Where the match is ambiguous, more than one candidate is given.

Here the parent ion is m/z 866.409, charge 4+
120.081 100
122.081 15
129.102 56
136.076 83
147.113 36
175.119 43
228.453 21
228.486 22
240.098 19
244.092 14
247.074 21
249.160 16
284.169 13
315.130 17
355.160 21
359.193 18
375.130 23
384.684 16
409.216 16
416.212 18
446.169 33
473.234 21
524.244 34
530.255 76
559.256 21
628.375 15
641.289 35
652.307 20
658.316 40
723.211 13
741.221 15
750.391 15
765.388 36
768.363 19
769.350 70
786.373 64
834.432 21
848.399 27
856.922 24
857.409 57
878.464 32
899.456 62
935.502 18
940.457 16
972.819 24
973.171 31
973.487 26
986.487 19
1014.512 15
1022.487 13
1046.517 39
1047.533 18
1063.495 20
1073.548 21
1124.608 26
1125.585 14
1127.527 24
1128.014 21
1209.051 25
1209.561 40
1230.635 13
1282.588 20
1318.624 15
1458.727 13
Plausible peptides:
* M(+15.99)DQAIIFCRTKIDCDNLEQYFIQQGGGPDK (0.90)
Modified residues: oxidation on M1
Molecular formula: C149H232N40O49S3
Calculated monoisotopic mass: 3461.6054 Da
Intensity explained: 52%
Backbone bonds with an ion: 11 of 29
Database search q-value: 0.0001
Protein match: ATP-dependent RNA helicase DDX1 (DDX1, Q92499)
Protein positions: 506-535
Protein's organism: Homo sapiens
Precursor neutral mass: 3461.607 Da
Residues whose order the peaks leave open: M1-E18, P28-D29
Assigned peaks: F immonium (120.081) | y1-H2O (129.102) | Y immonium (136.076) | y1 (147.113) | int DQ (244.092) | int DQA (315.130) | y3 (359.193) | y8-H2O^2 (384.684) | y4 (416.212) | int CDNL (446.169) | y5 (473.234) | y6 (530.255) | y7-NH3 (641.289) | y7 (658.316) | y8-H2O (768.363) | y8-NH3 (769.350) | y8 (786.373) | y9 (899.456) | y10 (1046.517) | b18^2 (1063.495) | b19^2 (1127.527) | b20^2 (1209.051) | b20^2 iso1 (1209.561) | b21^2 (1282.588)

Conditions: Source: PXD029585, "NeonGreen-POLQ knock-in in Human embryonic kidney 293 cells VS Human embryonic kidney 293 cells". Sample source (organism): Homo sapiens. Conditions of this sample: strain: HEK-293T; material: nuclear extract; extract: mNeonGreen-Trap immunoprecipitation. enzyme=trypsin. Fragmentation: HCD; instrument: Orbitrap Exploris 480.